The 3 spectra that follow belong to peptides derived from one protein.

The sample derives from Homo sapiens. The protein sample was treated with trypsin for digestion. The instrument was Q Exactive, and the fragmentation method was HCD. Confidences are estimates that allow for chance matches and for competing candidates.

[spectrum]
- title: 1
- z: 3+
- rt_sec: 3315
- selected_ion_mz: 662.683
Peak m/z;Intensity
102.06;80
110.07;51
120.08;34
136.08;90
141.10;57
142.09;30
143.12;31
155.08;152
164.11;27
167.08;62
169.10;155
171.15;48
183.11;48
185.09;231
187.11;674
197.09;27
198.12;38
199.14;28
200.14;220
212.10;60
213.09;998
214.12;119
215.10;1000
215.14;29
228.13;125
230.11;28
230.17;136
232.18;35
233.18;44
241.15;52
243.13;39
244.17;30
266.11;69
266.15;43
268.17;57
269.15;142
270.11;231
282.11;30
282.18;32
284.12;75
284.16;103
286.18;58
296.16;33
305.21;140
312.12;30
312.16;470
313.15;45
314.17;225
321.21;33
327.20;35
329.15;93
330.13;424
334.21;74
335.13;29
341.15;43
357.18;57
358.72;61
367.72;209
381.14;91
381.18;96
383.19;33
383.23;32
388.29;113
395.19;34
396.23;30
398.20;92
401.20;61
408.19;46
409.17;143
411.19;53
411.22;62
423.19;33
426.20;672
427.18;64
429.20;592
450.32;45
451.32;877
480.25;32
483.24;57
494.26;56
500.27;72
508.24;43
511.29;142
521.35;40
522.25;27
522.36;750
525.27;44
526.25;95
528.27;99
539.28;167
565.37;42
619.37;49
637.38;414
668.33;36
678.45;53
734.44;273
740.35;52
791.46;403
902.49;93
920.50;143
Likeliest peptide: VDVDVPDVNIEGPDAK[TMTpro], confident
Peaks accounted for:
mz,ion
102.06,E immonium
155.08,internal-GP
185.09,internal-PD-CO
187.11,a2
197.09,b2-H2O
200.14,internal-NI-CO
213.09,internal-PD
214.12,internal-VN
215.10,b2
215.14,internal-IE-CO
228.13,internal-NI
243.13,internal-IE
266.11,internal-EGP-H2O
270.11,internal-GPD
284.12,internal-EGP
286.18,a3
296.16,b3-H2O
305.21,cleaved tag
312.16,internal-DVP
314.17,b3
327.20,internal-VNI
329.15,internal-DVN
330.13,internal-DVD
341.15,internal-GPDA
357.18,internal-NIE
358.72,y4-H2O^2+
367.72,y4^2+
396.23,y5^2+
401.20,a4
411.19,b4-H2O
411.22,internal-VDVP
426.20,internal-PDVN
427.18,internal-DVPD
429.20,b4
451.32,y1
500.27,a5
522.36,y2
528.27,b5
539.28,internal-PDVNI
619.37,y3-H2O
637.38,y3
668.33,internal-PDVNIE
734.44,y4
740.35,b7
791.46,y5
902.49,y6-H2O
920.50,y6

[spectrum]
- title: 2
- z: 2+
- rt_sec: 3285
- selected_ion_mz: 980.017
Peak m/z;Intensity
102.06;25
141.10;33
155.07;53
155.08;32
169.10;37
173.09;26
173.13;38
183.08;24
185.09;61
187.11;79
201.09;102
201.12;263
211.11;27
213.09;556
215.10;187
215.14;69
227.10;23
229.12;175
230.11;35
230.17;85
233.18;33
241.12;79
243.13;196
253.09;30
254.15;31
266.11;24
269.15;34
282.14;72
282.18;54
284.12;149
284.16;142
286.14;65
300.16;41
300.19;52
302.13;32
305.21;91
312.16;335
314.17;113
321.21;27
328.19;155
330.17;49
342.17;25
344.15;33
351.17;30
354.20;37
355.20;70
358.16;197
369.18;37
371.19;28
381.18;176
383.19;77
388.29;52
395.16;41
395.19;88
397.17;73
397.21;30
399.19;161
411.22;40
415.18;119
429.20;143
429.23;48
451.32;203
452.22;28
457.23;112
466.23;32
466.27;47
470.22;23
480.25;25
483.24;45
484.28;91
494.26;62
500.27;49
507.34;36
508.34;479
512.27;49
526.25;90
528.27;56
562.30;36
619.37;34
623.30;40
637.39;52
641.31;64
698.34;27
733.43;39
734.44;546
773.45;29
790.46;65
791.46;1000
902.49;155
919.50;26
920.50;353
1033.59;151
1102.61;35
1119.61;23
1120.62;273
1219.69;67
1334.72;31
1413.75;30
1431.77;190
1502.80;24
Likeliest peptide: VDIEAPDVSLEGPEGK[TMTpro], confident
Peaks accounted for:
mz,ion
102.06,E immonium
141.10,internal-AP-CO
155.08,internal-GP
169.10,internal-AP
173.09,internal-EA-CO
173.13,internal-SL-CO
183.08,internal-EA-H2O
185.09,internal-PD-CO
187.11,a2
201.09,internal-EA
201.12,internal-SL
213.09,internal-PD
215.10,b2
215.14,internal-IE-CO
227.10,internal-PE
229.12,internal-DI
243.13,internal-IE
282.14,internal-LEG-H2O
284.12,internal-APD
300.16,internal-LEG
300.19,a3
302.13,internal-DVS
305.21,cleaved tag
312.16,internal-PDV
314.17,internal-IEA
328.19,b3
330.17,internal-SLE
358.16,internal-DIE
383.19,internal-APDV
397.21,internal-LEGP
399.19,internal-PDVS
411.22,internal-IEAP
429.20,internal-DIEA
429.23,a4
451.32,y1
457.23,b4
500.27,a5
508.34,y2
512.27,internal-PDVSL
528.27,b5
619.37,y3-H2O
637.39,y3
641.31,internal-PDVSLE
734.44,y4
773.45,y5-H2O
791.46,y5
902.49,y6-H2O
920.50,y6
1033.59,y7
1102.61,y8-H2O
1120.62,y8
1219.69,y9
1334.72,y10
1413.75,y11-H2O
1431.77,y11
1502.80,y12

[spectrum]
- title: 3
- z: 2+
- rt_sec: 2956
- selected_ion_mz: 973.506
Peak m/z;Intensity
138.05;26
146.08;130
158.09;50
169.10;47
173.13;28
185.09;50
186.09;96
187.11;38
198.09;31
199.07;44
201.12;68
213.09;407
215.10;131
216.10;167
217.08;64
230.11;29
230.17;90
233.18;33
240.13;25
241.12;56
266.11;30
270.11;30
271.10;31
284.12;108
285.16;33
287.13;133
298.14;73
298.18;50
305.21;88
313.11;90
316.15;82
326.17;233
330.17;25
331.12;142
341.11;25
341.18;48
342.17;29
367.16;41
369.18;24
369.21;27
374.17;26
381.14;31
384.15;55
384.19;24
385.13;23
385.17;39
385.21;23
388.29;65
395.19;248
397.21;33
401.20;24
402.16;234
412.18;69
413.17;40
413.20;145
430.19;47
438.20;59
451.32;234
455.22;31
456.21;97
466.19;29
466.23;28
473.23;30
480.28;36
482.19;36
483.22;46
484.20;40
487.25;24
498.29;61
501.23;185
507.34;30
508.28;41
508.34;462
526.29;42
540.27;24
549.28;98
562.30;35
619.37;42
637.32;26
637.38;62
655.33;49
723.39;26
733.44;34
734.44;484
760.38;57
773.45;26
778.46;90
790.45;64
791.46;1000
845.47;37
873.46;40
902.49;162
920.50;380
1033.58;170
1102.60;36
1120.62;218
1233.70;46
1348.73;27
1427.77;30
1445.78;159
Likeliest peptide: VDTNAPDLSLEGPEGK[TMTpro], confident
Peaks accounted for:
mz,ion
158.09,internal-NA-CO
169.10,internal-AP
173.13,internal-LS-CO
185.09,internal-PD-CO
186.09,internal-NA
187.11,a2
198.09,internal-TN-H2O
199.07,internal-DT-H2O
201.12,internal-LS
213.09,internal-PD
215.10,b2
216.10,internal-TN
217.08,internal-DT
284.12,internal-APD
287.13,internal-TNA
298.14,b3-H2O
305.21,cleaved tag
313.11,internal-DTN-H2O
316.15,b3
326.17,internal-PDL
330.17,internal-SLE
331.12,internal-DTN
384.19,internal-TNAP
397.21,internal-APDL
402.16,internal-DTNA
412.18,b4-H2O
413.17,b4-NH3
413.20,internal-PDLS
430.19,b4
451.32,y1
473.23,a5
483.22,b5-H2O
484.20,b5-NH3
501.23,b5
508.34,y2
526.29,internal-PDLSL
619.37,y3-H2O
637.38,y3
655.33,internal-PDLSLE
723.39,y11^2+
734.44,y4
773.45,y5-H2O
791.46,y5
902.49,y6-H2O
920.50,y6
1033.58,y7
1102.60,y8-H2O
1120.62,y8
1233.70,y9
1348.73,y10
1427.77,y11-H2O
1445.78,y11

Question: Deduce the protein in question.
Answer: Neuroblast differentiation-associated protein AHNAK (AHNAK, Q09666).